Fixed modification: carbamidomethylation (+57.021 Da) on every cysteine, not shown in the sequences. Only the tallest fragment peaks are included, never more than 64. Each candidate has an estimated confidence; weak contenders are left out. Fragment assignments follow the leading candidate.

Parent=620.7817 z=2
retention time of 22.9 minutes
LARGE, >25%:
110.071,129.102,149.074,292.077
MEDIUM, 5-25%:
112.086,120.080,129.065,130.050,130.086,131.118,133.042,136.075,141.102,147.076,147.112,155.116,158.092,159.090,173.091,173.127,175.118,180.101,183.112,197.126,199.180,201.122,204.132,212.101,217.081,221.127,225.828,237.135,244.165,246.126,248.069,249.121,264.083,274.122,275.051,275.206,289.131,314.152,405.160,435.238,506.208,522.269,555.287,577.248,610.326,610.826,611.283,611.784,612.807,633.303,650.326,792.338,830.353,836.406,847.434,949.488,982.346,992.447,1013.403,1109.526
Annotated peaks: 147.112 [y1]; 275.206 [y2]; 435.238 [y3]; 522.269 [y4]; 650.326 [y5]; 836.406 [y6]; 949.488 [y7]; 1109.526 [y8]; 292.077 [b2]; 405.160 [b3]; 129.102 [y1-H2O]; 130.086 [y1-NH3]; 633.303 [y5-NH3]; 264.083 [a2]; 611.784 [p-H2O^2+]; 133.042 [imm(C(cam))]; 159.090 [imm(W)]
What it could be:
1) MCLWQSCKK	0.99
Mods: only the fixed ones | Chemical formula: C52H85N15O14S3 | Calculated mass: 1239.5563 Da | Precursor mass error: -6.0 ppm | Cleavages seen: 8 of 8 | Protein's organism: Homo sapiens | Measured neutral mass: 1239.549 Da | Termini: one end was not made by the enzyme

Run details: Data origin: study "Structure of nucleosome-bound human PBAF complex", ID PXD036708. Source species: Homo sapiens. Experimental condition: strain: Expi293F; material: purified recombinant PBAF complex bound to acetylated nucleosome; treatment: DSS cross-linking with ADP-BeF3. Digestion enzyme: trypsin. Note that the data were acquired on Q Exactive with HCD fragmentation.